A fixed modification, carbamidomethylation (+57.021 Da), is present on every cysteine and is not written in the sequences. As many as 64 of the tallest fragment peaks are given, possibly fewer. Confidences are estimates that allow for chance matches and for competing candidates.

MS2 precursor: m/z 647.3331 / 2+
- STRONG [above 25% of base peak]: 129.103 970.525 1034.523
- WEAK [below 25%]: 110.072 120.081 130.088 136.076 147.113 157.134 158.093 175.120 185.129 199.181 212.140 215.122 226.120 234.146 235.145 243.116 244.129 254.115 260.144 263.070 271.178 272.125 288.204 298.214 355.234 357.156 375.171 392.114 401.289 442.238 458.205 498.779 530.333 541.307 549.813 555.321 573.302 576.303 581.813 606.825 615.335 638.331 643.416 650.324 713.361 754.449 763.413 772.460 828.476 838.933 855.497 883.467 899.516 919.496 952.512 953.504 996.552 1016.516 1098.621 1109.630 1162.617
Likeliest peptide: MKDM(ox)ELELLR (confidence 0.99)
Modifications: oxidation on M4 | Formula: C54H96N14O18S2 | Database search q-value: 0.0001 | From protein: Laminin subunit beta-3 (LAMB3, Q13751) | Location: 1126-1135 | Precursor neutral mass: 1292.652 Da
Matched peaks: 158.093: y_1-NH3, 175.120: y_1, 243.116: b_2-NH3, 260.144: b_2, 271.178: y_2-NH3, 288.204: y_2, 375.171: b_3, 392.114: int(DM(ox)E), 401.289: y_3, 530.333: y_4, 549.813: y_9-CH4SO++, 573.302: y_9-NH3++, 581.813: y_9++, 615.335: p-CH4SO++, 638.331: p-H2O++, 643.416: y_5, 754.449: y_6-H2O, 772.460: y_6, 855.497: y_7-CH4SO, 919.496: y_7, 970.525: y_8-CH4SO, 1016.516: y_8-H2O, 1034.523: y_8, 1098.621: y_9-CH4SO, 1162.617: y_9

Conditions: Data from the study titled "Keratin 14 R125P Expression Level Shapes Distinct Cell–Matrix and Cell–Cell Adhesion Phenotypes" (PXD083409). Taxon: Homo sapiens. Conditions of this sample: material: integrin adhesion complexes from keratinocytes; time: 72 h culture; extract: DTBP-crosslinked integrin adhesion complex isolation, in-gel trypsin digestion. Digestion protease: trypsin. Analysis was carried out on Q Exactive HF.